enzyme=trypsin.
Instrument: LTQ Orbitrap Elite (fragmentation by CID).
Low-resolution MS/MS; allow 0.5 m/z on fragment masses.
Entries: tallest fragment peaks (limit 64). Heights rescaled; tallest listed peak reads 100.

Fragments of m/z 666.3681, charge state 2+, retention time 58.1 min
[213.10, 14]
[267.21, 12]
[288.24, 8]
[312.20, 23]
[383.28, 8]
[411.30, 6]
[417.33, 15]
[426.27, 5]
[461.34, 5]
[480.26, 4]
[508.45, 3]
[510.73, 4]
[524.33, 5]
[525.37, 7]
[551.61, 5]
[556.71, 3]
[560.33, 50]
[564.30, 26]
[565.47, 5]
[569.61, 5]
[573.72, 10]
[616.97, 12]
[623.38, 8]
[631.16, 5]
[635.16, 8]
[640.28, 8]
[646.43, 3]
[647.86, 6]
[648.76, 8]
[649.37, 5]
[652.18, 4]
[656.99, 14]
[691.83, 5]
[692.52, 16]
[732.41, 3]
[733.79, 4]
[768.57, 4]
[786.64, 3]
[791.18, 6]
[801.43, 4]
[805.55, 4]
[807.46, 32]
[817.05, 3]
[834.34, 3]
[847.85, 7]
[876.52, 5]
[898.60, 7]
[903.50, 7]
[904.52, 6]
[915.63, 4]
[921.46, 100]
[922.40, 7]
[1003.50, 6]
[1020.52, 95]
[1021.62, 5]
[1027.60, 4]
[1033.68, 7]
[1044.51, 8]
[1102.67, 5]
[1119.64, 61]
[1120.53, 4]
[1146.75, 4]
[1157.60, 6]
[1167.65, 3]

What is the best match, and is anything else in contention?
#1 VLVVNDQFELR [0.99]

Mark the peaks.
b2: 213.10
y2: 288.24
b3: 312.20
a4: 383.28
b4: 411.30
y3: 417.33
y7++: 461.34
y8++: 510.73
b5: 525.37
y9++: 560.33
y4: 564.30
y4 M+1: 565.47
y10++: 616.97
b6-NH3: 623.38
b6: 640.28
y5: 692.52
b7: 768.57
y6: 807.46
y7-H2O: 903.50
b8: 915.63
y7: 921.46
y7 M+1: 922.40
y8-NH3: 1003.50
y8: 1020.52
y8 M+1: 1021.62
b9-NH3: 1027.60
b9: 1044.51
y9: 1119.64
y9 M+1: 1120.53
b10: 1157.60